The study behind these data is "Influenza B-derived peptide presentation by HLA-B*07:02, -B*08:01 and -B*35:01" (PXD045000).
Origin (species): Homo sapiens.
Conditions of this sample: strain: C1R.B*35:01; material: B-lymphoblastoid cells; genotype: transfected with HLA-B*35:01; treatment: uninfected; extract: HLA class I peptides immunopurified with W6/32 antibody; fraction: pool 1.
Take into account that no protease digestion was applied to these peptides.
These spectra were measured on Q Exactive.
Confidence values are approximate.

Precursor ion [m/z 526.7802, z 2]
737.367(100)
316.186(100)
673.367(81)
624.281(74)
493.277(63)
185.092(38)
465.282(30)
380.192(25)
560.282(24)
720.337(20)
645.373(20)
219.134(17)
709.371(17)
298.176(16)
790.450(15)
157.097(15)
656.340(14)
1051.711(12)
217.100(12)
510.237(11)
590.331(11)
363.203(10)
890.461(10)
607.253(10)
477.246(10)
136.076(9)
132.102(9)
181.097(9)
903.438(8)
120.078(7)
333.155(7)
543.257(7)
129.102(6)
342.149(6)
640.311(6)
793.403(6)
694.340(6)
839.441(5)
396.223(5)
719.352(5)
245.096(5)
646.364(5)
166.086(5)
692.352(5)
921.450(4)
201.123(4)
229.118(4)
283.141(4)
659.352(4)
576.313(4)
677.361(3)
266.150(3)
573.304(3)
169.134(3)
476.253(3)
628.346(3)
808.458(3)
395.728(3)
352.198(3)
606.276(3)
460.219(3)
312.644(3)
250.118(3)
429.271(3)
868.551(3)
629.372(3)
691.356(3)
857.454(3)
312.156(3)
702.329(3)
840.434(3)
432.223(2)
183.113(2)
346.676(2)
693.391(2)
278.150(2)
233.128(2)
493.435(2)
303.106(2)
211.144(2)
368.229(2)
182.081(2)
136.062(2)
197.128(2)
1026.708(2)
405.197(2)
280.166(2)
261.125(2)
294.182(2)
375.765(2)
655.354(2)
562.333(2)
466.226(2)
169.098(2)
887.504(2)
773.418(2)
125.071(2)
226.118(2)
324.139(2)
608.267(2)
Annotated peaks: 132.102 = y1 +L, 219.134 = y2 +S, 316.186 = y3 +P, 429.271 = y4 +L, 808.458 = y8, 245.096 = b2 +M[+15.9949]P, 342.149 = b3 +P, 510.237 = b5 +PA, 624.281 = b6 +N, 737.367 = b7 +L, 921.450 = b9 +PS, 201.123 = y2-H2O, 298.176 = y3-H2O, 693.391 = y7-H2O, 790.450 = y8-H2O, 887.504 = y9-H2O, 181.097 = b2-CH4SO, 278.150 = b3-CH4SO, 324.139 = b3-H2O, 560.282 = b6-CH4SO, 606.276 = b6-H2O, 607.253 = b6-NH3, 673.367 = b7-CH4SO, 719.352 = b7-H2O, 720.337 = b7-NH3, 857.454 = b9-CH4SO, 903.438 = b9-H2O, 217.100 = a2, 709.371 = a7, 157.097 = int(PS-CO), 169.098 = int(PA), 185.092 = int(PS), 211.144 = int(LP), 266.150 = int(PPA), 283.141 = int(PAN), 363.203 = int(PPPA), 380.192 = int(PPAN), 396.223 = int(PANL), 477.246 = int(PPPAN), 493.277 = int(PPANL), 590.331 = int(PPPANL)
First choice: M[+15.9949]PPPANLPSL
Est. probability: 0.99
Close rivals: n/a
Modified residues: oxidation on M1
Calculated monoisotopic mass: 1051.5372 Da
Share of listed intensity explained: 74%
Bonds covered: 7 of 9
Measured neutral mass: 1051.546 Da
Residues whose order the peaks leave open: M1-P2, P4-A5